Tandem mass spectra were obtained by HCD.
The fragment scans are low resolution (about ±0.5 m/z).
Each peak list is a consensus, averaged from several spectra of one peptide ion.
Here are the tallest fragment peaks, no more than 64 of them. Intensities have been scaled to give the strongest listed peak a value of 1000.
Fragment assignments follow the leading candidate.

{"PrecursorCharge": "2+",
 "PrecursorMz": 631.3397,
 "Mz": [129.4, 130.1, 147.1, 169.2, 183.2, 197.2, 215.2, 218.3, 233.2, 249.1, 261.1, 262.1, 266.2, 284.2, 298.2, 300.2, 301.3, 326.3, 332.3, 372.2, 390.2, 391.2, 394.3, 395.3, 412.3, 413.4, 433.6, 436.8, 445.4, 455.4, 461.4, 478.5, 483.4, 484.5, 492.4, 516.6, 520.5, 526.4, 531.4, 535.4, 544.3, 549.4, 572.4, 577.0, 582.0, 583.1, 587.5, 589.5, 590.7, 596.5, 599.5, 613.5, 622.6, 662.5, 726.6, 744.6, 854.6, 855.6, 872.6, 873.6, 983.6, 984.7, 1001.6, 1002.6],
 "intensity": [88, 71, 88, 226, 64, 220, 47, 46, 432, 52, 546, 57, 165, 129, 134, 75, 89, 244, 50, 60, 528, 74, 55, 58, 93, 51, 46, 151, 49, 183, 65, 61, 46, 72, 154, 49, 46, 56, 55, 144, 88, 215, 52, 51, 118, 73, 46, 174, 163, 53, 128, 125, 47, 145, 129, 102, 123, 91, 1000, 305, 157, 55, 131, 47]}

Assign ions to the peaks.
147.1 y1 +K, 284.2 y2 +H, 412.3 y3 +Q, 549.4 y4 +H, 662.5 y5 +L, 872.6 y7 +PL, 436.8 y7^2, 1001.6 y8 +E, 261.1 b2 +M[Oxidation]L, 390.2 b3 +E, 130.1 y1-17, 394.3 y3-18, 395.3 y3-17, 531.4 y4-18, 983.6 y8-18, 492.4 y8-18^2, 372.2 b3-18, 233.2 a2, 572.4 a5, 391.2 b3 isotope, 873.6 y7 isotope, 984.7 y8-18 isotope, 1002.6 y8 isotope

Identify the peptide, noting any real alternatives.
M[Oxidation]LEPLLHQHK
Reliability: 99%
Alternative assignments: none

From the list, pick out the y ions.
y1, y2, y3, y4, y5, y7 and y8.

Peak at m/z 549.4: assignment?
At m/z 549.4: y4, corresponding to the last 4 residues (HQHK), charge 1+.

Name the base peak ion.
The ion y7 gives the peak at m/z 872.6; it corresponds to the last 7 residues (PLLHQHK), charge 1+.

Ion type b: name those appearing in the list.
b2 and b3.